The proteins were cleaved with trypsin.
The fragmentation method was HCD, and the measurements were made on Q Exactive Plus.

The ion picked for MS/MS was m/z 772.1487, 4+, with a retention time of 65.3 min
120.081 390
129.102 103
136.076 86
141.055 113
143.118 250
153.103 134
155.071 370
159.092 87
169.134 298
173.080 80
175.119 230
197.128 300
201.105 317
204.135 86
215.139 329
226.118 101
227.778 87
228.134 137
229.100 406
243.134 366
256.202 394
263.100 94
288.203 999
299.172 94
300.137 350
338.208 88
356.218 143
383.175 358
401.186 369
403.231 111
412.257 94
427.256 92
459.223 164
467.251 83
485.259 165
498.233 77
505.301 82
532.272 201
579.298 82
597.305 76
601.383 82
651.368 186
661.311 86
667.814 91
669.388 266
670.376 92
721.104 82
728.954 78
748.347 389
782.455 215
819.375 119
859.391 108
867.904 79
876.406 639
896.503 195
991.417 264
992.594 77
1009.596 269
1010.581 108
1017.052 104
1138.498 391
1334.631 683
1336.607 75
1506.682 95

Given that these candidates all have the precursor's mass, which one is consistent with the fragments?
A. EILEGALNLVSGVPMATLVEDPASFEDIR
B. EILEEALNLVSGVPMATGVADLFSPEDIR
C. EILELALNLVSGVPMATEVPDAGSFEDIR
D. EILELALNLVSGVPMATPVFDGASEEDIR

Candidate D: EILELALNLVSGVPMATPVFDGASEEDIR.

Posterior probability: 99%
Peak annotations: 288.203 -> y2, 1334.631 -> y12, 876.406 -> y8, 229.100 -> int(PM), 1138.498 -> y10, 120.081 -> imm. F, 748.347 -> y6, 401.186 -> y7-H2O²⁺, 243.134 -> b2, 300.137 -> int(PMA), 215.139 -> a2, 201.105 -> int(PM-CO), 197.128 -> int(VP), 169.134 -> int(VP-CO), 1009.596 -> b9, 669.388 -> b6, 991.417 -> y9, 175.119 -> y1, 782.455 -> b7, 532.272 -> y4, 896.503 -> b8, 651.368 -> b6-H2O, 485.259 -> b4, 459.223 -> int(PVFD), 356.218 -> b3, 228.134 -> int(LN), 819.375 -> y7, 403.231 -> y3, 859.391 -> y8-NH3, 1506.682 -> y14, 263.100 -> int(FD), 299.172 -> int(ALN), 412.257 -> int(LALN), 427.256 -> int(LELA), 667.814 -> y12²⁺, 338.208 -> b3-H2O, 661.311 -> y5, 467.251 -> b4-H2O, 867.904 -> y16²⁺, 597.305 -> int(PMATPV)